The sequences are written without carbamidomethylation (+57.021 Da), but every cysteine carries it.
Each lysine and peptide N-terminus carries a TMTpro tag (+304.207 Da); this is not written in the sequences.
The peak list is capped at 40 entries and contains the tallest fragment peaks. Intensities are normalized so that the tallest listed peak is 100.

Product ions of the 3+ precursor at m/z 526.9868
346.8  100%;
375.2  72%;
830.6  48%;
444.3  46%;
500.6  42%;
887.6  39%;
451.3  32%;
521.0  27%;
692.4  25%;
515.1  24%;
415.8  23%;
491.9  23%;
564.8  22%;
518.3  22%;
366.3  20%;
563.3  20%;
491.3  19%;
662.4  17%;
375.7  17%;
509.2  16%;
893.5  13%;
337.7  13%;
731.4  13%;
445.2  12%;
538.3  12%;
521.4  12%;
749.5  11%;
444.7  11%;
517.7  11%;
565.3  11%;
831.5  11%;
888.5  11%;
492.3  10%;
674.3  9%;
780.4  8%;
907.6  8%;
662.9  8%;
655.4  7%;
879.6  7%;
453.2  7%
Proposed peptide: LGQAGVGPGSK, firm, 99%
PTMs: only the fixed ones; Elemental formula: C57[13C]14H121N15[15N]4O20; Calculated mass: 1577.9386 Da; Precursor error: -0.0 ppm; Bonds covered: 6 of 10; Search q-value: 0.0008; Organism: Streptomyces formicae; Residues the ladder does not order: L1-A4, P8-G9
Labelled peaks:
346.8  100% <y4++>;
375.2  72% <y5++>;
830.6  48% <b6>;
444.3  46% <b7++>;
500.6  42% <?>;
887.6  39% <b7>;
451.3  32% <y1>;
521.0  27% <?>;
692.4  25% <y4>;
515.1  24% <?>;
415.8  23% <b6++ or y6-H2O++>;
491.9  23% <?>;
564.8  22% <b10++>;
518.3  22% <?>;
366.3  20% <b5++ or y5-H2O++>;
563.3  20% <?>;
491.3  19% <?>;
662.4  17% <?>;
375.7  17% <?>;
509.2  16% <?>;
893.5  13% <?>;
337.7  13% <?>;
731.4  13% <b5>;
445.2  12% <?>;
538.3  12% <y2>;
521.4  12% <?>;
749.5  11% <y5>;
444.7  11% <?>;
517.7  11% <?>;
565.3  11% <?>;
831.5  11% <b6 13C>;
888.5  11% <b7 13C>;
492.3  10% <?>;
674.3  9% <b4 or y4-H2O>;
780.4  8% <?>;
907.6  8% <?>;
662.9  8% <?>;
655.4  7% <?>;
879.6  7% <?>;
453.2  7% <y7++>

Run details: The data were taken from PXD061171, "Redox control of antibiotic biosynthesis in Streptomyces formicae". Organism of origin: Streptomyces formicae. The sample: material: whole-cell biomass; medium: SFM agar; time: 5 days growth. Protease used: trypsin. Tandem mass spectra were obtained on Orbitrap Eclipse by means of CID fragmentation. Fragment m/z values are accurate only to about 0.5.